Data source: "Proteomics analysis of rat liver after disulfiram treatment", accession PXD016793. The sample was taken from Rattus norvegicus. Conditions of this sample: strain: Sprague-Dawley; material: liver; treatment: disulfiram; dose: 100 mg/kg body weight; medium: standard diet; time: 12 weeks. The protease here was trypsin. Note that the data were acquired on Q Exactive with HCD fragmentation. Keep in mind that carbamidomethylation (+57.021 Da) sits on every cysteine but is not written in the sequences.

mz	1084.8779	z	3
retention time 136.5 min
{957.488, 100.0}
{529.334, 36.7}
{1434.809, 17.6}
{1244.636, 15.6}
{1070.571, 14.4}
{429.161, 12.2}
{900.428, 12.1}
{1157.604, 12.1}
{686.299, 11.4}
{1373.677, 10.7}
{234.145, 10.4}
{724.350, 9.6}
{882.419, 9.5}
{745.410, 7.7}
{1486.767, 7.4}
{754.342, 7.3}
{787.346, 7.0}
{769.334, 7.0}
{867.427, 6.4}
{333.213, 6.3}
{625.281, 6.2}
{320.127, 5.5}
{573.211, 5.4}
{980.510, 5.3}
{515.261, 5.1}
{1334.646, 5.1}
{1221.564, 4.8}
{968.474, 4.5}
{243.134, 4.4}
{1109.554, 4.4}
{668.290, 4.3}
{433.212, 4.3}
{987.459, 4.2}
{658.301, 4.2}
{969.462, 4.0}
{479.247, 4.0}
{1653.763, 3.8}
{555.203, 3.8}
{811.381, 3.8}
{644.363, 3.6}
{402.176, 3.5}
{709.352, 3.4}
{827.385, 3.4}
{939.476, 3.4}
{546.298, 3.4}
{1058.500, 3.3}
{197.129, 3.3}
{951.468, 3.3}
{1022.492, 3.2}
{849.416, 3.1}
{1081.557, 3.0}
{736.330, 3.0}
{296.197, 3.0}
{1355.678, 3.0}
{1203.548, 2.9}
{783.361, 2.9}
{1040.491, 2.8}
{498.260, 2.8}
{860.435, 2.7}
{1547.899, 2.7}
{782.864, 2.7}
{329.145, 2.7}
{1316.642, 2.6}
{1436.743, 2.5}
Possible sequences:
1) GGVDDEITLSAYITM[Oxidation]ALLESSLPDTDPVVSK (secure)
Mods: oxidation on M15; Theoretical neutral mass: 3251.6007 Da; Explained intensity: 78%; Cleavages seen: 22 of 30; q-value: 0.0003; Measured neutral mass: 3251.612 Da
Fragment ions:
{957.488, 100.0} [y9]
{529.334, 36.7} [y5]
{1434.809, 17.6} [none]
{1244.636, 15.6} [y12]
{1070.571, 14.4} [y10]
{429.161, 12.2} [PDTD internal]
{900.428, 12.1} [b9]
{1157.604, 12.1} [y11]
{686.299, 11.4} [b7]
{1373.677, 10.7} [y13]
{234.145, 10.4} [y2]
{724.350, 9.6} [none]
{882.419, 9.5} [b9-H2O]
{745.410, 7.7} [y7]
{1486.767, 7.4} [y14]
{754.342, 7.3} [none]
{787.346, 7.0} [b8]
{769.334, 7.0} [b8-H2O]
{867.427, 6.4} [none]
{333.213, 6.3} [y3]
{625.281, 6.2} [PDTDPV internal]
{320.127, 5.5} [TM[Oxidation]A internal]
{573.211, 5.4} [b6]
{980.510, 5.3} [none]
{515.261, 5.1} [none]
{1334.646, 5.1} [b13]
{1221.564, 4.8} [b12]
{968.474, 4.5} [none]
{243.134, 4.4} [EI internal]
{1109.554, 4.4} [none]
{668.290, 4.3} [b7-H2O]
{433.212, 4.3} [ITM[Oxidation]A internal]
{987.459, 4.2} [b10]
{658.301, 4.2} [a7]
{969.462, 4.0} [none]
{479.247, 4.0} [y9++]
{1653.763, 3.8} [b16]
{555.203, 3.8} [b6-H2O]
{811.381, 3.8} [none]
{644.363, 3.6} [y6]
{402.176, 3.5} [none]
{709.352, 3.4} [none]
{827.385, 3.4} [none]
{939.476, 3.4} [y9-H2O]
{546.298, 3.4} [none]
{1058.500, 3.3} [b11]
{197.129, 3.3} [PV internal]
{951.468, 3.3} [y18-NH3++]
{1022.492, 3.2} [none]
{849.416, 3.1} [none]
{1081.557, 3.0} [none]
{736.330, 3.0} [none]
{296.197, 3.0} [PVV internal]
{1355.678, 3.0} [y13-H2O]
{1203.548, 2.9} [b12-H2O]
{783.361, 2.9} [none]
{1040.491, 2.8} [b11-H2O]
{498.260, 2.8} [none]
{860.435, 2.7} [y8]
{1547.899, 2.7} [none]
{782.864, 2.7} [none]
{329.145, 2.7} [b4]
{1316.642, 2.6} [b13-H2O]
{1436.743, 2.5} [none]